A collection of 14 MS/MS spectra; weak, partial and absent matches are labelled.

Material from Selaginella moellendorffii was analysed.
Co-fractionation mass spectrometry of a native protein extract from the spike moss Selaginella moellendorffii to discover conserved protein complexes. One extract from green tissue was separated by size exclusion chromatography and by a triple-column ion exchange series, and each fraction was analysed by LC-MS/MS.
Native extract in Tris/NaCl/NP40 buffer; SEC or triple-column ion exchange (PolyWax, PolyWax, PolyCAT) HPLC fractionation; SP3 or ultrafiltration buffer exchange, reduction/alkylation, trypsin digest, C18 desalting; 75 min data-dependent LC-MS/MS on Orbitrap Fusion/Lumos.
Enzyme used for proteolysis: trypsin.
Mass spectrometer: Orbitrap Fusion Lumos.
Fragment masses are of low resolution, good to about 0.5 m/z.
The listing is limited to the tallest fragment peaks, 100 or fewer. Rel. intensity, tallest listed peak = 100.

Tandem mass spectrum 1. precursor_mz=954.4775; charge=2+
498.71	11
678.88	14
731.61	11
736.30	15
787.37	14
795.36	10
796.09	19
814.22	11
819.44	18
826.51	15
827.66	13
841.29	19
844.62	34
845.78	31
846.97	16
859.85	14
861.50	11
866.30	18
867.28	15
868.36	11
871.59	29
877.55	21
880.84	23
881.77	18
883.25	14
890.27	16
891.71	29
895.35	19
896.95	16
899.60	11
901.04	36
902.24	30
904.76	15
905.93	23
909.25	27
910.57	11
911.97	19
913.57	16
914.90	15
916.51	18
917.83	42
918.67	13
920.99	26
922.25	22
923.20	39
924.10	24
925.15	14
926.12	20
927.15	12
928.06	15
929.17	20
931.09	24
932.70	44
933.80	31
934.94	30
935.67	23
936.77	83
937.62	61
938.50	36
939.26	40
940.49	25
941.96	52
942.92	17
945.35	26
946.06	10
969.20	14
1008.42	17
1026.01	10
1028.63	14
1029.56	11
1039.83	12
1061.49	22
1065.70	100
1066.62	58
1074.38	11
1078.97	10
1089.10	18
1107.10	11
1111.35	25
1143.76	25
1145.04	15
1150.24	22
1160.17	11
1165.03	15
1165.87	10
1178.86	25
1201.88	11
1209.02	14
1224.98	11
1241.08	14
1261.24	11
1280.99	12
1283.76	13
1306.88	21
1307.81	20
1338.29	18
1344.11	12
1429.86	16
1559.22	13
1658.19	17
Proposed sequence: HLVESVVDSAKDEYTSK selected as M+1, 35%
Peak identities: 1028.63 = y9, 861.50 = b8-H2O, 1029.56 = y9 13C

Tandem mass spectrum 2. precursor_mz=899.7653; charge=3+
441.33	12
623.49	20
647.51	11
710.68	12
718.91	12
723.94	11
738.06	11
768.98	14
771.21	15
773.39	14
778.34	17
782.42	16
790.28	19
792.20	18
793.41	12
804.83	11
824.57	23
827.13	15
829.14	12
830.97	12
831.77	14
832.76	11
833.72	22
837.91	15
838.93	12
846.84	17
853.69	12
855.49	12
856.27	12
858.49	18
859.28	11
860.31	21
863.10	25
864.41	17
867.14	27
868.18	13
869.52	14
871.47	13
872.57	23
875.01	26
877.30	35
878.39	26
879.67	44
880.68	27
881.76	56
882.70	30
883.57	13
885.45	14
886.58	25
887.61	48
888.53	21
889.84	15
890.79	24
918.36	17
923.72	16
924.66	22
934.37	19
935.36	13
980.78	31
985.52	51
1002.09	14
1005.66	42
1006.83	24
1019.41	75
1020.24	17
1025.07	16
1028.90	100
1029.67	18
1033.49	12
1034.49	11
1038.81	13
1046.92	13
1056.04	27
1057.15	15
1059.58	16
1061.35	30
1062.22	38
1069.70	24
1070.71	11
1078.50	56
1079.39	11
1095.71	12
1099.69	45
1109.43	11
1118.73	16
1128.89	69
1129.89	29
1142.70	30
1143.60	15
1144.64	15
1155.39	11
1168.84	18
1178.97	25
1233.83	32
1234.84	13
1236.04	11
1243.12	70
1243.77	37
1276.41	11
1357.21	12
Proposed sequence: VIEVTVSTDPDHAVDISDDEPTDVK selected as M+1, 99%
Peak identities: 1028.90 = y19(2+), 1128.89 = y21(2+), 877.30 = y16(2+), 1233.83 = y11 or y23-H2O(2+), 934.37 = y17(2+), 1168.84 = b22(2+), 918.36 = y8, 771.21 = y14(2+), 441.33 = b4, 647.51 = b12(2+)

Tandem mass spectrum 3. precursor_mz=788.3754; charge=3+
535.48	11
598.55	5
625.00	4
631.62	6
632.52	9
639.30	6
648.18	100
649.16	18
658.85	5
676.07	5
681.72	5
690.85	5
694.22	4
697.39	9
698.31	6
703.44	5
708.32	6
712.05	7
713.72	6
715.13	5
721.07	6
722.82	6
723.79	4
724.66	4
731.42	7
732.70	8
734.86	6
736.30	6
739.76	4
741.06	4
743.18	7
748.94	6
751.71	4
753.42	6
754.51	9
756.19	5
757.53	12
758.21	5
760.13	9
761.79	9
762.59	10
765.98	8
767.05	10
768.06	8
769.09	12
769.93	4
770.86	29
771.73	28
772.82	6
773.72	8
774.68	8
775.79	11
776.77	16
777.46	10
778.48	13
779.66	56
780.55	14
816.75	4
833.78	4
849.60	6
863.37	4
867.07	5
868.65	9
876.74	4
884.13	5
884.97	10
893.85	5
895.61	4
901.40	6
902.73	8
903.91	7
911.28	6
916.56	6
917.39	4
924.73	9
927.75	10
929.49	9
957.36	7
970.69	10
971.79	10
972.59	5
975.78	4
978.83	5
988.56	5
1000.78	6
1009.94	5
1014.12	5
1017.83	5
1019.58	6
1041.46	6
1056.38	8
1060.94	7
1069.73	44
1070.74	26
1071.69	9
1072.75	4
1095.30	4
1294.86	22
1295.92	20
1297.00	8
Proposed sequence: no peptide assigned

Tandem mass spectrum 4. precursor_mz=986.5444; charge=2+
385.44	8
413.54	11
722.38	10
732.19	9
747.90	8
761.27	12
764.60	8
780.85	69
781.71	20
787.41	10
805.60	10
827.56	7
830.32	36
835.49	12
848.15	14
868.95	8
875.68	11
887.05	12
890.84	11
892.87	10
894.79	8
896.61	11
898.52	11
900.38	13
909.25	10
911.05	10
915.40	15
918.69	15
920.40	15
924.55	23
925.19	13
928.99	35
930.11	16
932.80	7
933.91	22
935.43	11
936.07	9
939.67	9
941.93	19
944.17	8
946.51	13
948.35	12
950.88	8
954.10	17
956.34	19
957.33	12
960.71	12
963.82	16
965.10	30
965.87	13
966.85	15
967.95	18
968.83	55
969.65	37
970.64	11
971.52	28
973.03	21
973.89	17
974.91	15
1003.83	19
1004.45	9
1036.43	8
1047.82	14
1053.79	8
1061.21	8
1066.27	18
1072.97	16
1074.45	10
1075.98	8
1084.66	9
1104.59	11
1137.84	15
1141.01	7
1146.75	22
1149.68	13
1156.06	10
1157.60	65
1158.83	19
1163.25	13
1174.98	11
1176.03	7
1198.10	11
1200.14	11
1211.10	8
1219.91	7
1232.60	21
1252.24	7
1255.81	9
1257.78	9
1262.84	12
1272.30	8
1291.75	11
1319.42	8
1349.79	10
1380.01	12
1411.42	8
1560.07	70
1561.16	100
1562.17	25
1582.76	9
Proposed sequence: SLLVPLSDALQLELW[Dioxidation]SR, 80%
Peak identities: 1560.07 = y13, 780.85 = y13(2+), 830.32 = y14(2+), 1137.84 = b11, 946.51 = y7-NH3, 835.49 = y6, 896.61 = b9, 1349.79 = y11, 722.38 = y5, 385.44 = a4

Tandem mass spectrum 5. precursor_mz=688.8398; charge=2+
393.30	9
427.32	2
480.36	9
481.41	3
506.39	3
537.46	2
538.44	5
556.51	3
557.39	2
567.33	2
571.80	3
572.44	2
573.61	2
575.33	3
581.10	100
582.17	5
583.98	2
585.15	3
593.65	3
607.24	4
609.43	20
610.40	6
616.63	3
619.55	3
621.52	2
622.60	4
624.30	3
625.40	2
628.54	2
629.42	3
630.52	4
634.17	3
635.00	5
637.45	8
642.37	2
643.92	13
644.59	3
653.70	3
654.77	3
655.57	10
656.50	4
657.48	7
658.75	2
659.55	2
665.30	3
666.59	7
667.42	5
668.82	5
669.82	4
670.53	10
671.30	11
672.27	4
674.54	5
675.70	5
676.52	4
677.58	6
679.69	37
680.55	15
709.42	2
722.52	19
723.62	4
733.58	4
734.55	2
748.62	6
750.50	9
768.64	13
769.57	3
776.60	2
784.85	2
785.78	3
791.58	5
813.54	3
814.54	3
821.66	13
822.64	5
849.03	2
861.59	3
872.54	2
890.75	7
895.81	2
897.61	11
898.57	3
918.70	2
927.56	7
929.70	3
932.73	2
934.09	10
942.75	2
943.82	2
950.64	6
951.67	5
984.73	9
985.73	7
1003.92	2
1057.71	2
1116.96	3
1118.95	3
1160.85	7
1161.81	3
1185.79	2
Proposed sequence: DTPLEVLESW[Dioxidation]R, 90%
Peak identities: 581.10 = y9(2+), 679.69 = parent-H2O(2+), 609.43 = y4, 722.52 = y5, 768.64 = b7, 821.66 = y6, 897.61 = b8, 655.57 = b6, 984.73 = b9, 480.36 = y3, 750.50 = b7-H2O, 393.30 = y2, 637.45 = b6-H2O, 1160.85 = y9, 985.73 = b9 13C, 950.64 = y7, 610.40 = y4 13C, 822.64 = y6 13C, 538.44 = b5-H2O, 723.62 = y5 13C, 656.50 = b6 13C, 556.51 = b5, 1161.81 = y9 13C, 769.57 = b7 13C, 898.57 = b8 13C, 481.41 = y3 13C, 427.32 = b4, 932.73 = y7-H2O

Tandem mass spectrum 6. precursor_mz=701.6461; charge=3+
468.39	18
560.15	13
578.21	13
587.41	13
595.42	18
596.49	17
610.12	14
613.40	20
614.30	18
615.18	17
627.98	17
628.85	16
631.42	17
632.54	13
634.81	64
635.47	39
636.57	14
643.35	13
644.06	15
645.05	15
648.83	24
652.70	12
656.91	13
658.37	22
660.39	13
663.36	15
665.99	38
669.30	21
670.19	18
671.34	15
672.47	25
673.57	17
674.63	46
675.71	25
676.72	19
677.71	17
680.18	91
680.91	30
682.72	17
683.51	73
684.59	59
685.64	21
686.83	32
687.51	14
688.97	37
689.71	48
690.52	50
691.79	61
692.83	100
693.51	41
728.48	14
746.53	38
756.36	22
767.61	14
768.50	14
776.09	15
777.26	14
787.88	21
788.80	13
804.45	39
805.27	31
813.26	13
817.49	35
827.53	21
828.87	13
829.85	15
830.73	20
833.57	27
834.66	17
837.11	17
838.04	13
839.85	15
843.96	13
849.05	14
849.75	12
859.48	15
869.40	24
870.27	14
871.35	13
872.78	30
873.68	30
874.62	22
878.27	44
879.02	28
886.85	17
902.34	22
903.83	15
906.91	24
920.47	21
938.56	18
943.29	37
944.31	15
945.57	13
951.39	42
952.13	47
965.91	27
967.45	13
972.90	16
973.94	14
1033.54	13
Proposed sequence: SIM[Oxidation]FGHDYFNGADYHGVR selected as M+1, 98%
Peak identities: 878.27 = y15(2+), 951.39 = y16(2+), 804.45 = b7 or y14(2+), 746.53 = y6, 817.49 = y7, 468.39 = y4, 631.42 = y5, 776.09 = y13(2+), 967.45 = b8

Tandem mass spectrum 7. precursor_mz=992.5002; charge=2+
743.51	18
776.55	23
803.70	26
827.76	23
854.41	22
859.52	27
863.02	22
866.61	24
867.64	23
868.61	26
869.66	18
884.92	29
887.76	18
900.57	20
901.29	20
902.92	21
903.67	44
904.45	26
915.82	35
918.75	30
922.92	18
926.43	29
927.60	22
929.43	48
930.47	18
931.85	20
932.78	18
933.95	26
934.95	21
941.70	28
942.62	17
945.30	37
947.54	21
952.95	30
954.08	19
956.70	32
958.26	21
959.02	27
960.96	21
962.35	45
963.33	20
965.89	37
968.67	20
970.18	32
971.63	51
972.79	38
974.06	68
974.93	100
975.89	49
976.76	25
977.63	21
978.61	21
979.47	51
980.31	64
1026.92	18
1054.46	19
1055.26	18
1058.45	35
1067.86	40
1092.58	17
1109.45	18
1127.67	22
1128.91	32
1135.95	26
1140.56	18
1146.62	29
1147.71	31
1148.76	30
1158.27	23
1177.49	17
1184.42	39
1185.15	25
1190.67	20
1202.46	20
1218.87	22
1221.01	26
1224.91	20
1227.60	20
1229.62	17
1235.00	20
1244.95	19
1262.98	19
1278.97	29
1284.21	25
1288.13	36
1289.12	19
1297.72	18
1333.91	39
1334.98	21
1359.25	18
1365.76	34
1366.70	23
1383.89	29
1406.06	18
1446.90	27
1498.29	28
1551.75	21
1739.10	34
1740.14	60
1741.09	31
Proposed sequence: FLYLLDADEVDMAEIPK selected as M+2, 30%
Peak identities: 1146.62 = y10

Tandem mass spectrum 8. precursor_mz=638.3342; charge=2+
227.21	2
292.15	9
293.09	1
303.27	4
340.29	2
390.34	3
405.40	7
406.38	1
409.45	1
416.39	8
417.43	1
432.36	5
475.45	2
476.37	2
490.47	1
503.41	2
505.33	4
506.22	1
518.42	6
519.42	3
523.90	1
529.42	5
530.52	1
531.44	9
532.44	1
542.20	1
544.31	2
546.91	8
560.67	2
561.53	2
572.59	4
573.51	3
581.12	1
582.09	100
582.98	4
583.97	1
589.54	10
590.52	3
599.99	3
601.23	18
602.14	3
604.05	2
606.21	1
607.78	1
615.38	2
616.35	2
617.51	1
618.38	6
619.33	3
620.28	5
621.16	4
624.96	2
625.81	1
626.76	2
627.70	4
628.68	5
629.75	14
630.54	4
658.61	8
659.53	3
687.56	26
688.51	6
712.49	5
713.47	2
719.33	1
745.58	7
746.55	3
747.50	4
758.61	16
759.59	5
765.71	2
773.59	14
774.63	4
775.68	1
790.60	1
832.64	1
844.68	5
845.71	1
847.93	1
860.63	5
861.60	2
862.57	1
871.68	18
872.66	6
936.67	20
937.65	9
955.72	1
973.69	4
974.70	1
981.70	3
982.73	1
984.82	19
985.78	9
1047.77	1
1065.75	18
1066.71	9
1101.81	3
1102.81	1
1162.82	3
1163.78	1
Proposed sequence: LPEYDEIIQR, 99%
Peak identities: 582.09 = y9(2+), 936.67 = y7, 1065.75 = y8, 629.75 = parent-H2O(2+), 773.59 = y6, 937.65 = y7 13C, 1066.71 = y8 13C, 658.61 = y5, 416.39 = y3, 618.38 = b5, 529.42 = y4, 860.63 = b7, 774.63 = y6 13C, 973.69 = b8, 303.27 = y2, 747.50 = b6, 1162.82 = y9, 1101.81 = b9, 619.33 = b5 13C, 659.53 = y5 13C, 340.29 = b3, 475.45 = a4, 861.60 = b7 13C, 974.70 = b8 13C, 530.52 = y4 13C, 1163.78 = y9 13C, 1102.81 = b9 13C, 417.43 = y3 13C

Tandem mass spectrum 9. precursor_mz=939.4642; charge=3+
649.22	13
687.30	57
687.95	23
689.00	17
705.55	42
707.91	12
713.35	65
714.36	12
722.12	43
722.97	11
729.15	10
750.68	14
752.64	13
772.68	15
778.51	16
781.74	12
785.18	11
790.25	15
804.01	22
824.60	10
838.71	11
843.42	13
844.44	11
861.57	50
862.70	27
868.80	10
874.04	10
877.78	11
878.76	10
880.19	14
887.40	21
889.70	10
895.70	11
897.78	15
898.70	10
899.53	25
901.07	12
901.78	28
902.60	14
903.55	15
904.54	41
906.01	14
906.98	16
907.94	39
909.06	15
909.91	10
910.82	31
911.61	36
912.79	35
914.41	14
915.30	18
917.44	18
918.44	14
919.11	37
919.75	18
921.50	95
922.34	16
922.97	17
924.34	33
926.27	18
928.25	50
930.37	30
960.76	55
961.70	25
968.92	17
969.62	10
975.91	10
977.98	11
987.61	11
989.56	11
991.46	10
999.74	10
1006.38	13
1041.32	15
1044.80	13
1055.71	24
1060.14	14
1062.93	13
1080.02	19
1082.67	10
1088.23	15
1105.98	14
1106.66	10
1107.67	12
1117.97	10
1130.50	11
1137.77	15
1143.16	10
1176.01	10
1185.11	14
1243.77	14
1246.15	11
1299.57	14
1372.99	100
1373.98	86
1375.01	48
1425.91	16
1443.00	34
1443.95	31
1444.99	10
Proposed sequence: QEAAKDEALGTEAQPDTVVGVEEGATAK selected as M+2, 60% / Q[Deamidated]EAAKDEALGTEAQPDTVVGVEEGATAK selected as M+1, 15% / QEAAKDEALGTEAQ[Deamidated]PDTVVGVEEGATAK selected as M+1, 10%
The 1 Da shift has two readings: isotope or deamidation.
Peak identities under the best match: 1372.99 = y14, 1373.98 = y14 13C, 687.30 = y14(2+), 960.76 = y10, 861.57 = y9, 928.25 = b18(2+), 722.12 = b14(2+), 705.55 = y7, 1443.00 = b14, 1443.95 = b14 13C, 930.37 = y19(2+), 901.78 = y18(2+), 862.70 = y9 13C, 961.70 = y10 13C, 1055.71 = b21(2+), 772.68 = b7, 1243.77 = b12 or y25(2+), 1299.57 = b26(2+), 1006.38 = b20(2+)

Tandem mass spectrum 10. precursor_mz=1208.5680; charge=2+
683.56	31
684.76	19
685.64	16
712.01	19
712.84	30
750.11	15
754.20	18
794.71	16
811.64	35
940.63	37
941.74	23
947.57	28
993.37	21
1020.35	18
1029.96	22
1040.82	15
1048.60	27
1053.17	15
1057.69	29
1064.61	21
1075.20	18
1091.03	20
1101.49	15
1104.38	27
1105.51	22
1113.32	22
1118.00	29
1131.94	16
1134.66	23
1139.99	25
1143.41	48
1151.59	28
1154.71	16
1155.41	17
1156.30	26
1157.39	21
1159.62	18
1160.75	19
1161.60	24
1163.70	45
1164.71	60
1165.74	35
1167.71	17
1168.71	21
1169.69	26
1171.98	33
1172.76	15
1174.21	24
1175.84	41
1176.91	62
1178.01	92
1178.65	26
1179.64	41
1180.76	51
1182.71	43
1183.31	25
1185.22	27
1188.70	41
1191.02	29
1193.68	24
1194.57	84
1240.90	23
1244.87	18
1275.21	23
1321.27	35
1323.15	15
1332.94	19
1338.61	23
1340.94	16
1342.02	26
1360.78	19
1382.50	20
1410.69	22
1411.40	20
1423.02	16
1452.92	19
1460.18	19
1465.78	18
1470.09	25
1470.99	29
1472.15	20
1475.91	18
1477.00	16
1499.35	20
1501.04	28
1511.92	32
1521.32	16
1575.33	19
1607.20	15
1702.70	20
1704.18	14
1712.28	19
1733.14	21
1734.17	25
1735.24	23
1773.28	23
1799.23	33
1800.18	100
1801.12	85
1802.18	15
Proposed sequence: TEEQEPTMETAEVEQPALGTPK selected as M+1, 45%
Peak identities: 940.63 = y9, 811.64 = y8, 683.56 = y7, 941.74 = y9 13C, 1168.71 = y11, 1159.62 = b10-NH3, 1340.94 = y13

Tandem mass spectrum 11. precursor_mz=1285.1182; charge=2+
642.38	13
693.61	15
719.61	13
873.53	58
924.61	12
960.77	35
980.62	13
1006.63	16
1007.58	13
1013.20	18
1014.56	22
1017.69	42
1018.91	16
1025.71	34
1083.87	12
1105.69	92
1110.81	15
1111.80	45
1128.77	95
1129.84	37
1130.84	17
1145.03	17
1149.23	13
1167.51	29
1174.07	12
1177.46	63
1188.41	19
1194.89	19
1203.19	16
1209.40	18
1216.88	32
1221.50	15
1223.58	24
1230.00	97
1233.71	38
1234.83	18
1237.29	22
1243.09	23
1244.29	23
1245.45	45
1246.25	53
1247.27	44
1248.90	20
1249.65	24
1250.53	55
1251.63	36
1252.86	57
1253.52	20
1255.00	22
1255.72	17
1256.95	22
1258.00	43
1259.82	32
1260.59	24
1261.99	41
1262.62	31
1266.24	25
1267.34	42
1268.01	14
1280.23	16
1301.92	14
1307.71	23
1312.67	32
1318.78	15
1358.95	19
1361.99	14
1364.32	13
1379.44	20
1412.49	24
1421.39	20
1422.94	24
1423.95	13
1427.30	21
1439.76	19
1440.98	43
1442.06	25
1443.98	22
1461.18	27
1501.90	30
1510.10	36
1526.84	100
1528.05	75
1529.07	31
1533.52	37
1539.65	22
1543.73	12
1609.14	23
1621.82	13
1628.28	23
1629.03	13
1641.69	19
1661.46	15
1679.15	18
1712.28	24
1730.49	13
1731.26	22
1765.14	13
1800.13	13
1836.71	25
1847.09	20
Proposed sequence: NTGSPSPQATTPEATPASPGATSQQGK selected as M+1, 75%
Peak identities: 1526.84 = y16, 1230.00 = y13, 1128.77 = y12, 1177.46 = y25(2+), 873.53 = y9, 1111.80 = a12 or y12-NH3, 1440.98 = b15, 1129.84 = y12 13C, 960.77 = y10, 1025.71 = b11-NH3, 1442.06 = b15 13C, 1422.94 = b15-H2O, 1609.14 = b17, 1014.56 = a11 or y11-NH3, 1013.20 = y21(2+), 1110.81 = y12-H2O, 1800.13 = y19, 719.61 = y7, 1423.95 = b15-H2O 13C, 924.61 = b10-NH3

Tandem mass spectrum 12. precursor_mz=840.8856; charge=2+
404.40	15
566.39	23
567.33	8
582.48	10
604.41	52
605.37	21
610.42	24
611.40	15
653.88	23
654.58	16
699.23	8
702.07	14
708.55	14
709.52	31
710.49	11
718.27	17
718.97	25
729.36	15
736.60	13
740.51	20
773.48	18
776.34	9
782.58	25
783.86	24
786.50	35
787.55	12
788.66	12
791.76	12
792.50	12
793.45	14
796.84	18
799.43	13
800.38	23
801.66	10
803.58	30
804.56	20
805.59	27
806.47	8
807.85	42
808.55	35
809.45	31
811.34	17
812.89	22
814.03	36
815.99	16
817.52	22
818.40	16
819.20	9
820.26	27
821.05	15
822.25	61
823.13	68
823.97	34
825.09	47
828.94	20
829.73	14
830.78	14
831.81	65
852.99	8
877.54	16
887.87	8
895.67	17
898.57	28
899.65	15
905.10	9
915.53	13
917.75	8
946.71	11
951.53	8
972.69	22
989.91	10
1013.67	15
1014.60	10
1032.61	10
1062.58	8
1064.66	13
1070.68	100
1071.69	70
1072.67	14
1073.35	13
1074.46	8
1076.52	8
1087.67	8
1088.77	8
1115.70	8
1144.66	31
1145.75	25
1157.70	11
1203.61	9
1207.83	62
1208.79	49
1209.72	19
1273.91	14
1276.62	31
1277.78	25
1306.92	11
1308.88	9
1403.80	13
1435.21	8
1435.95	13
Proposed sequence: LMEVHGDYSEDTGVK selected as M+1, 99%
Peak identities: 1070.68 = y10, 1071.69 = y10 13C, 831.81 = parent-H2O(2+), 1207.83 = y11, 604.41 = y11(2+), 1208.79 = y11 13C, 1276.62 = b11, 898.57 = y8, 1277.78 = b11 13C, 782.58 = b7, 610.42 = b5, 1013.67 = y9, 899.65 = y8 13C, 404.40 = y4, 1435.95 = y13, 1306.92 = y12, 582.48 = a5, 1032.61 = b9

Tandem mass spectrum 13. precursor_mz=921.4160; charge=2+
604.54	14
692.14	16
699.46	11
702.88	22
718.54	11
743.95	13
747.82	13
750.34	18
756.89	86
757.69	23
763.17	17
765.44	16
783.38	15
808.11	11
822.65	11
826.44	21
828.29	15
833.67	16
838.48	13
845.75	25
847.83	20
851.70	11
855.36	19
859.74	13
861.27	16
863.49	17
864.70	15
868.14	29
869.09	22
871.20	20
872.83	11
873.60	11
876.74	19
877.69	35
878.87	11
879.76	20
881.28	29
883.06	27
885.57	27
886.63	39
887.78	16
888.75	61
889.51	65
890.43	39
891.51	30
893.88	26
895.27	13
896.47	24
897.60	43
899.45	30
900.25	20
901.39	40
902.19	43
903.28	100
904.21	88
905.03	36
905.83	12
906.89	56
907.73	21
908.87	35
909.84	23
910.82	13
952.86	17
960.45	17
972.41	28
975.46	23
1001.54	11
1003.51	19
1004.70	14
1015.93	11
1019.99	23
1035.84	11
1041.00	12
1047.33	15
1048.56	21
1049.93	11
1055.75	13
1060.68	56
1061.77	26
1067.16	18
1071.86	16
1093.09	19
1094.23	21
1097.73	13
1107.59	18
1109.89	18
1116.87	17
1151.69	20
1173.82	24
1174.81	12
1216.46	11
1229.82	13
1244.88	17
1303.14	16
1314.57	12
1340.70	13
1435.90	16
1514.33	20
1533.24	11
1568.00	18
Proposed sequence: YM[Oxidation]SEAALGDANEDAIKQ, 45%
Peak identities: 888.75 = y8, 1060.68 = y10, 1061.77 = y10 13C, 1003.51 = y9, 1004.70 = y9 13C

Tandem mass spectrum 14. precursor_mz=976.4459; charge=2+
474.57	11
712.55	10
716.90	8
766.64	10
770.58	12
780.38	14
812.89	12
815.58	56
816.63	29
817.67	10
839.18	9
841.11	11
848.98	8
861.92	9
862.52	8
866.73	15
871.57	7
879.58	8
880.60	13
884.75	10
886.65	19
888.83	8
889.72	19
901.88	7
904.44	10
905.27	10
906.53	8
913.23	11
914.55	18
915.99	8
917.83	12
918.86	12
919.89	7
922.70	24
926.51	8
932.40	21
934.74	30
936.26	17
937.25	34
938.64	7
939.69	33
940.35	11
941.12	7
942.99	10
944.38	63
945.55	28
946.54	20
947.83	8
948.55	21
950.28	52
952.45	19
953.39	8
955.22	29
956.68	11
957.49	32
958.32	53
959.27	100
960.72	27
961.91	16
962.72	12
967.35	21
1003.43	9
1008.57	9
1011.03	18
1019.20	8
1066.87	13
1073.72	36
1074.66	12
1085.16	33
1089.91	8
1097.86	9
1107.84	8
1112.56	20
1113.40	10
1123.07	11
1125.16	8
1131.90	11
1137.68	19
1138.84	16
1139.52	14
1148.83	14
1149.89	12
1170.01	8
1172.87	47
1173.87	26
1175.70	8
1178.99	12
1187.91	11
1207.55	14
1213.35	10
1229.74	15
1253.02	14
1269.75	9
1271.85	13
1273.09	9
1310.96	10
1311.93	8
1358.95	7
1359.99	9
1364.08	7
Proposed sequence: ISDDYSVVEEPEN[Deamidated]GEIR, 80%
Peak identities: 944.38 = y8, 815.58 = y7, 1172.87 = y10, 1073.72 = y9, 816.63 = y7 13C, 945.55 = y8 13C, 1173.87 = y10 13C, 1137.68 = b10, 1138.84 = b10 13C, 780.38 = b7, 1271.85 = y11, 1074.66 = y9 13C, 474.57 = y4, 1008.57 = b9, 879.58 = b8, 926.51 = y8-H2O, 1358.95 = y12